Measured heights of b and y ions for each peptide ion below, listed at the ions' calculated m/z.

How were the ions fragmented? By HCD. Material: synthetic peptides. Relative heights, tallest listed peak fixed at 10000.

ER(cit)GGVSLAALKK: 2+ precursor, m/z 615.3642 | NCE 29
peak(147.113, 1100) "y1"
peak(275.208, 1500) "y2"
peak(287.135, 1000) "b2"
peak(344.156, 200) "b3"
peak(388.292, 800) "y3"
peak(415.279, 200) "y8^2"
peak(443.790, 100) "y9^2"
peak(459.329, 1000) "y4"
peak(472.300, 2100) "y10^2"
peak(530.366, 1801) "y5"
peak(550.843, 700) "y11^2"
peak(643.450, 1300) "y6"
peak(730.482, 6602) "y7"
peak(829.551, 1000) "y8"
peak(886.572, 1300) "y9"
peak(943.594, 10000) "y10"
peak(955.521, 100) "b10"

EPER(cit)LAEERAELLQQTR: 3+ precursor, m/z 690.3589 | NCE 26
peak(175.119, 100) "y1"
peak(276.167, 200) "y2"
peak(323.188, 300) "y5^2"
peak(379.730, 200) "y6^2"
peak(404.225, 500) "y3"
peak(532.284, 1000) "y4"
peak(557.820, 600) "y9^2"
peak(622.341, 1801) "y10^2"
peak(645.368, 900) "y5"
peak(686.863, 3701) "y11^2"
peak(722.381, 10000) "y12^2"
peak(758.452, 700) "y6"
peak(778.923, 5601) "y13^2"
peak(857.466, 400) "y14^2"
peak(887.495, 200) "y7"
peak(921.987, 300) "y15^2"
peak(958.532, 100) "y8"

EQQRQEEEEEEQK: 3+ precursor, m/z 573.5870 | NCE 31
peak(147.113, 2800) "y1"
peak(258.108, 2400) "b2"
peak(275.171, 3601) "y2"
peak(396.175, 200) "y6^2"
peak(400.188, 200) "b6^2"
peak(404.214, 2700) "y3"
peak(464.710, 300) "b7^2"
peak(533.257, 5000) "y4"
peak(542.268, 1801) "b4"
peak(593.752, 300) "b9^2"
peak(662.299, 6899) "y5"
peak(667.297, 5801) "y10^2"
peak(670.327, 400) "b5"
peak(731.326, 10000) "y11^2"
peak(791.342, 8198) "y6"
peak(795.356, 1000) "y12^2"
peak(799.369, 800) "b6"
peak(920.384, 4600) "y7"
peak(928.412, 700) "b7"
peak(1049.427, 1200) "y8"
peak(1057.454, 300) "b8"
peak(1186.497, 300) "b9"
peak(1315.540, 300) "b10"

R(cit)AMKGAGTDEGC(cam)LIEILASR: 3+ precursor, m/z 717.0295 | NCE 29
peak(175.119, 300) "y1"
peak(229.130, 300) "b2"
peak(262.151, 1100) "y2"
peak(333.188, 2500) "y3"
peak(360.170, 400) "b3"
peak(401.245, 300) "y7^2"
peak(445.213, 300) "b9^2"
peak(446.272, 2900) "y4"
peak(509.735, 600) "b10^2"
peak(538.245, 1100) "b11^2"
peak(559.356, 3701) "y5"
peak(616.324, 300) "b6"
peak(618.261, 1700) "b12^2"
peak(674.803, 800) "b13^2"
peak(688.399, 10000) "y6"
peak(731.345, 400) "b14^2"
peak(774.393, 200) "b8"
peak(795.866, 400) "b15^2"
peak(801.483, 7598) "y7"
peak(889.420, 500) "b9"
peak(914.567, 2800) "y8"
peak(960.979, 200) "y18^2"
peak(1018.462, 300) "b10"
peak(1074.598, 700) "y9"
peak(1075.484, 500) "b11"
peak(1131.619, 800) "y10"
peak(1235.514, 500) "b12"
peak(1260.662, 200) "y11"
peak(1348.598, 300) "b13"

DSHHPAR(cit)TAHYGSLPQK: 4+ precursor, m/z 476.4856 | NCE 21
peak(147.113, 400) "y1"
peak(203.066, 200) "b2"
peak(323.141, 500) "b6^2"
peak(340.125, 200) "b3"
peak(371.172, 600) "b10^3"
peak(372.224, 400) "y3"
peak(396.716, 800) "y7^2"
peak(425.527, 500) "b11^3"
peak(444.534, 300) "b12^3"
peak(465.246, 400) "y8^2"
peak(473.545, 200) "b13^3"
peak(476.253, 10000) "y13^3"
peak(511.239, 200) "b14^3"
peak(521.939, 400) "y14^3"
peak(551.288, 400) "y10^2"
peak(556.255, 1100) "b10^2"
peak(567.625, 1200) "y15^3"
peak(572.340, 200) "y5"
peak(629.362, 800) "y6"
peak(629.831, 500) "y11^2"
peak(709.813, 200) "b13^2"
peak(713.875, 200) "y13^2"
peak(766.355, 800) "b14^2"
peak(792.425, 400) "y7"

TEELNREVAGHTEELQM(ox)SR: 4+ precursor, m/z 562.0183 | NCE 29
peak(231.098, 2700) "b2"
peak(262.151, 200) "y2"
peak(360.140, 300) "b3"
peak(409.186, 500) "y3"
peak(537.245, 800) "y4"
peak(570.276, 100) "b15^3"
peak(573.764, 300) "y9^2"
peak(591.616, 800) "y15^3"
peak(618.802, 700) "b11^2"
peak(629.311, 1801) "y16^3"
peak(637.793, 500) "y11^2"
peak(650.329, 400) "y5"
peak(669.326, 100) "b12^2"
peak(672.325, 10000) "y17^3"
peak(687.328, 200) "y12^2"
peak(715.339, 3101) "y18^3"
peak(779.372, 800) "y6"
peak(798.368, 400) "b14^2"
peak(854.910, 200) "b15^2"
peak(908.414, 600) "y7"
peak(1009.462, 800) "y8"

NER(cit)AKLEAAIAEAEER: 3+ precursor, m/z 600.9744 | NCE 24
peak(175.119, 300) "y1"
peak(244.093, 700) "b2"
peak(304.162, 600) "y2"
peak(317.146, 200) "y5^2"
peak(352.664, 1000) "y6^2"
peak(401.178, 400) "b3"
peak(409.206, 1400) "y7^2"
peak(421.722, 300) "b7^2"
peak(433.204, 1100) "y3"
peak(444.725, 200) "y8^2"
peak(457.241, 1700) "b8^2"
peak(472.215, 400) "b4"
peak(480.243, 100) "y9^2"
peak(492.759, 5098) "b9^2"
peak(504.241, 3201) "y4"
peak(549.301, 2000) "b10^2"
peak(584.820, 1100) "b11^2"
peak(600.310, 1300) "b5"
peak(633.284, 5801) "y5"
peak(649.341, 500) "b12^2"
peak(665.354, 200) "y12^2"
peak(684.859, 100) "b13^2"
peak(700.873, 700) "y13^2"
peak(704.321, 10000) "y6"
peak(713.394, 200) "b6"
peak(779.415, 1000) "y14^2"
peak(817.405, 2300) "y7"
peak(842.437, 500) "b7"
peak(888.442, 600) "y8"
peak(913.474, 500) "b8"
peak(959.479, 300) "y9"
peak(984.511, 4199) "b9"
peak(1097.595, 500) "b10"

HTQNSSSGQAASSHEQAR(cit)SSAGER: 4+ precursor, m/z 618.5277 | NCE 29
peak(175.119, 300) "y1"
peak(239.114, 800) "b2"
peak(284.627, 1500) "b5^2"
peak(303.646, 600) "y6^2"
peak(361.183, 1600) "y3"
peak(367.172, 400) "b3"
peak(371.659, 400) "b7^2"
peak(400.170, 300) "b8^2"
peak(432.220, 1801) "y4"
peak(464.199, 1700) "b9^2"
peak(481.215, 1801) "b4"
peak(499.718, 3601) "b10^2"
peak(519.252, 2400) "y5"
peak(535.237, 400) "b11^2"
peak(568.247, 2300) "b5"
peak(606.284, 8701) "y6"
peak(614.787, 900) "y11^2"
peak(655.279, 2200) "b6"
peak(658.303, 1000) "y12^2"
peak(701.819, 3501) "y13^2"
peak(702.313, 2200) "y21^3"
peak(737.337, 8901) "y14^2"
peak(742.311, 3501) "b7"
peak(763.369, 900) "y7"
peak(772.856, 10000) "y15^2"
peak(799.333, 1899) "b8"
peak(819.349, 2100) "b16^2"
peak(834.406, 1000) "y8"
peak(836.885, 1100) "y16^2"
peak(854.867, 2400) "b17^2"
peak(865.396, 1600) "y17^2"
peak(908.912, 1100) "y18^2"
peak(927.391, 2300) "b9"
peak(998.429, 400) "b10"